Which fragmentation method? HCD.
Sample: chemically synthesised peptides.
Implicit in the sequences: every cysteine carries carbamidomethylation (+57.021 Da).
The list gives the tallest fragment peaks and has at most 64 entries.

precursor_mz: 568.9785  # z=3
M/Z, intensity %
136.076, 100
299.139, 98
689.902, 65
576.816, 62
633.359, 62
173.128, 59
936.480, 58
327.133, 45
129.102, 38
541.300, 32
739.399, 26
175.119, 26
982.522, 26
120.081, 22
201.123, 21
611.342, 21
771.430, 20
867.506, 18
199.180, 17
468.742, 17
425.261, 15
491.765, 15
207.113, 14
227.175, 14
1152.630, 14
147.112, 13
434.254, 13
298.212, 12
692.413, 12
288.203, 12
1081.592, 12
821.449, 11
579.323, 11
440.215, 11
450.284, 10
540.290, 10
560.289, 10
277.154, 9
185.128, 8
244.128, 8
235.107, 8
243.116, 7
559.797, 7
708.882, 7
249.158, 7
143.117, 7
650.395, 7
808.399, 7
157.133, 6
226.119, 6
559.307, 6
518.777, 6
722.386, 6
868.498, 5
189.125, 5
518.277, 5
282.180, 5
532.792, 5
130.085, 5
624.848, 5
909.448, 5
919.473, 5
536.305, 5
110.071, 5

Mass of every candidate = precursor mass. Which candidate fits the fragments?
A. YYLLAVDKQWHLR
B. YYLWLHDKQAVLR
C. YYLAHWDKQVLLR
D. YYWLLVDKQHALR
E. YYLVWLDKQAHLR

A, namely YYLLAVDKQWHLR. Per candidate, the matched b and y ions number 17 for A, 8 for B, 7 for C, 7 for D and 10 for E.

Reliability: 0.99
Interpreted peaks:
H immonium: 110.071
Y immonium: 136.076
LA-CO internal: 157.133
y1: 175.119
LA internal: 185.128
LL-CO internal: 199.180
LL internal: 227.175
DK internal: 244.128
YL-CO internal: 249.158
YL internal: 277.154
y2: 288.203
LLA internal: 298.212
a2: 299.139
b2: 327.133
y3: 425.261
y6²⁺: 434.254
b3: 440.215
y7²⁺: 491.765
y8²⁺: 541.300
y9²⁺: 576.816
y4: 611.342
y10-NH3²⁺: 624.848
y10²⁺: 633.359
y11²⁺: 689.902
y5: 739.399
y12²⁺: 771.430
y7: 982.522
y8: 1081.592
y9: 1152.630